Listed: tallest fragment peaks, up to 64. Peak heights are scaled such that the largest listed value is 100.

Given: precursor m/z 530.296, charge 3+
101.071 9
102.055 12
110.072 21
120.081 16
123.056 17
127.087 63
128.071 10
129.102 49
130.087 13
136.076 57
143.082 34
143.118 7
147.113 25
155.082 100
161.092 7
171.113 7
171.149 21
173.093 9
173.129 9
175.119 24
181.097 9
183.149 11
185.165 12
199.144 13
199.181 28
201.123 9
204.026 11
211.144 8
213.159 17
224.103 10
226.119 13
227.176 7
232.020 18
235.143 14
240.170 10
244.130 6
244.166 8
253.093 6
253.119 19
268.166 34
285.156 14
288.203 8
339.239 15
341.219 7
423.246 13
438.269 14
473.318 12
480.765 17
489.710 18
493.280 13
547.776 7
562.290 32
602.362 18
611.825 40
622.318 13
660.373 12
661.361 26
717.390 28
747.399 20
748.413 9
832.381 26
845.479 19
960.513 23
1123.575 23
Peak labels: 147.11 y1 +K, 473.32 y4 +GLR, 602.36 y5 +E, 717.39 y6 +D, 845.48 y7 +K, 423.25 y7++, 960.51 y8 +D, 1123.58 y9 +Y, 562.29 y9++, 611.83 y10++ +V, 661.36 y11++ +V, 155.08 b2 +GP, 268.17 b3 +L, 129.10 y1-H2O, 130.09 y1-NH3, 127.09 a2, 240.17 a3, 143.12 int GL-CO, 171.11 int GL, 171.15 int VV-CO, 183.15 int PL-CO, 185.17 int LV-CO, 199.14 int VV, 211.14 int PL, 213.16 int LV, 244.13 int DK, 102.06 immonium E, 136.08 immonium Y
Candidates, best first:
- GPLVVYDKDEGLRK (99%)
Monoisotopic mass: 1587.8621 Da
Cleavages seen: 10 of 13
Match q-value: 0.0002
Neutral mass: 1587.866 Da
Stretches of unproven order: G1-P2, G11-R13

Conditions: Organism(s): Drosophila melanogaster. Proteins were digested with trypsin. Instrument: Q Exactive (fragmentation by HCD).